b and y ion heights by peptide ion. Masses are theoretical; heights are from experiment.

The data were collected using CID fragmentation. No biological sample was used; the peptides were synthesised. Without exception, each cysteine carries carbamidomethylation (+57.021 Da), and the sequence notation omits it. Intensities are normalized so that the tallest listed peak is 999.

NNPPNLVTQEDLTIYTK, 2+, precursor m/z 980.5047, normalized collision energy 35
411.224|30 <y3>
625.356|10 <y5>
738.440|20 <y6>
749.394|30 <b7>
866.462|999 <y15++>
923.483|30 <y16++>
1110.568|10 <y9>
1211.615|120 <y10>
1310.684|40 <y11>
1549.786|10 <b14>
1634.864|20 <y14>
1731.916|10 <y15>

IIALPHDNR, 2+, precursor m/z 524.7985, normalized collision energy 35
175.119|10 <y1>
227.175|160 <b2>
271.128|20 <y4++>
289.162|200 <y2>
298.213|450 <b3>
319.654|100 <y5++>
376.196|60 <y6++>
404.189|50 <y3>
411.297|390 <b4>
468.257|40 <y8++>
508.349|30 <b5>
541.248|20 <y4>
638.300|999 <y5>
751.385|100 <y6>
760.435|200 <b7>
822.422|330 <y7>

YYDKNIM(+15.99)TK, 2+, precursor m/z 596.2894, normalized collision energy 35
248.160|110 <y2>
311.665|10 <y5++>
327.134|190 <b2>
375.713|90 <y6++>
395.196|160 <y3>
433.226|370 <y7++>
442.161|250 <b3>
472.713|20 <b7++>
508.280|170 <y4>
514.758|440 <y8++>
523.237|100 <b8++>
570.256|90 <b4>
622.323|500 <y5>
684.299|90 <b5>
750.418|370 <y6>
797.383|120 <b6>
865.445|999 <y7>
944.418|100 <b7>
1028.508|110 <y8>
1045.466|380 <b8>

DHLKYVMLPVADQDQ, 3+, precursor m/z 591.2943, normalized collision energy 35
262.103|70 <y2>
378.706|10 <b6++>
390.162|30 <y3>
444.226|40 <b7++>
500.768|210 <b8++>
505.189|90 <y4>
549.294|40 <b9++>
576.226|100 <y5>
598.828|150 <b10++>
634.347|240 <b11++>
657.336|10 <b5>
675.294|10 <y6>
691.860|260 <b12++>
756.404|539 <b6>
772.347|120 <y7>
813.403|999 <b14++>
885.431|10 <y8>
887.444|20 <b7>
1000.528|70 <b8>

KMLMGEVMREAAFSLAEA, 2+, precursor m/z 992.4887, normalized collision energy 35
373.227|10 <b3>
490.251|30 <y5>
504.267|20 <b4>
561.289|10 <b5>
637.319|30 <y6>
674.333|40 <b12++>
690.331|30 <b6>
708.356|30 <y7>
712.348|20 <y13++>
747.867|130 <b13++>
779.393|10 <y8>
789.400|50 <b7>
791.383|170 <b14++>
806.379|20 <y15++>
847.925|390 <b15++>
862.921|40 <y16++>
883.444|689 <b16++>
908.436|10 <y9>
920.440|50 <b8>
928.441|30 <y17++>
947.965|999 <b17++>
1064.537|50 <y10>
1076.541|30 <b9>
1195.578|50 <y11>
1205.584|50 <b10>
1276.621|120 <b11>
1294.646|50 <y12>
1347.658|150 <b12>
1480.710|50 <y14>
1494.727|160 <b13>
1581.759|20 <b14>
1611.750|20 <y15>
1724.835|20 <y16>

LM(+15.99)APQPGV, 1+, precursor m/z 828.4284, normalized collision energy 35
261.127|40 <b2>
272.160|160 <y3>
332.164|180 <b3>
400.219|20 <y4>
497.272|619 <y5>
557.275|999 <b5>
568.309|579 <y6>
654.328|40 <b6>
711.349|200 <b7>
715.344|20 <y7>

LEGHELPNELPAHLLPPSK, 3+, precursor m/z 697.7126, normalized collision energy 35
234.145|20 <y2>
243.134|30 <b2>
300.155|110 <b3>
331.198|90 <y3>
340.174|10 <b6++>
388.701|20 <b7++>
396.242|190 <y7++>
428.250|849 <y4>
431.761|30 <y8++>
437.214|130 <b4>
445.722|50 <b8++>
480.287|609 <y9++>
510.243|410 <b9++>
536.829|659 <y10++>
541.334|190 <y5>
566.257|250 <b5>
566.785|160 <b10++>
601.351|60 <y11++>
615.312|100 <b11++>
650.830|50 <b12++>
654.419|250 <y6>
658.372|60 <y12++>
679.341|500 <b6>
706.898|170 <y13++>
719.360|160 <b13++>
763.440|180 <y14++>
776.394|360 <b7>
791.477|140 <y7>
827.962|230 <y15++>
832.444|999 <b15++>
862.515|60 <y8>
880.970|100 <b16++>
890.437|120 <b8>
896.491|130 <y16++>
925.002|100 <y17++>
929.497|40 <b17++>
959.567|769 <y9>
973.013|80 <b18++>
989.523|60 <y18++>
1019.479|480 <b9>
1072.651|60 <y10>
1132.563|320 <b10>
1201.694|20 <y11>
1300.653|40 <b12>
1663.880|10 <b15>

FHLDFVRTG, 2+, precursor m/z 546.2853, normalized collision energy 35
257.126|60 <b4++>
285.135|649 <b2>
333.188|60 <y3>
380.195|20 <b6++>
398.219|270 <b3>
432.257|60 <y4>
458.245|110 <b7++>
472.751|390 <y8++>
508.769|70 <b8++>
513.246|90 <b4>
579.325|160 <y5>
660.314|40 <b5>
694.352|440 <y6>
759.382|210 <b6>
807.436|999 <y7>

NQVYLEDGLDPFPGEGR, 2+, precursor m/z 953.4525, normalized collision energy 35
342.177|80 <b3>
418.204|20 <y4>
505.241|50 <b4>
515.257|619 <y5>
618.325|60 <b5>
662.326|40 <y6>
747.367|60 <b6>
759.378|999 <y7>
782.868|10 <y14++>
832.402|30 <y15++>
862.394|110 <b7>
874.405|529 <y8>
896.431|10 <y16++>
919.416|40 <b8>
987.489|50 <y9>
1032.500|270 <b9>
1044.511|230 <y10>
1147.527|490 <b10>
1159.538|220 <y11>
1288.580|200 <y12>
1391.648|400 <b12>
1401.664|160 <y13>
1488.701|10 <b13>
1564.728|190 <y14>
1663.796|70 <y15>
1674.765|60 <b15>
1731.786|10 <b16>

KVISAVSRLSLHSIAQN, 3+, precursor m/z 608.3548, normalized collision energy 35
228.171|35 <b2>
261.119|59 <y2>
332.156|94 <y3>
341.255|35 <b3>
391.711|24 <y7++>
421.266|12 <b8++>
428.287|24 <b4>
435.227|24 <y8++>
445.241|24 <y4>
477.808|24 <b9++>
491.769|71 <y9++>
499.324|47 <b5>
521.324|24 <b10++>
532.273|71 <y5>
569.820|71 <y10++>
577.866|71 <b11++>
598.392|141 <b6>
646.396|176 <b12++>
662.870|24 <y12++>
669.331|106 <y6>
685.424|24 <b7>
689.912|223 <b13++>
698.389|59 <y13++>
741.905|306 <y14++>
746.454|435 <b14++>
782.416|917 <y7>
798.447|470 <y15++>
841.525|24 <b8>
846.002|893 <b16++>
847.981|999 <y16++>
869.448|12 <y8>
954.609|35 <b9>
982.532|24 <y9>
1154.726|12 <b11>

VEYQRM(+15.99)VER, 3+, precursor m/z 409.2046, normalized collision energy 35
229.118|120 <b2>
353.687|30 <y5++>
403.230|10 <y3>
417.716|30 <y6++>
499.248|999 <y7++>
520.240|10 <b4>
563.769|260 <y8++>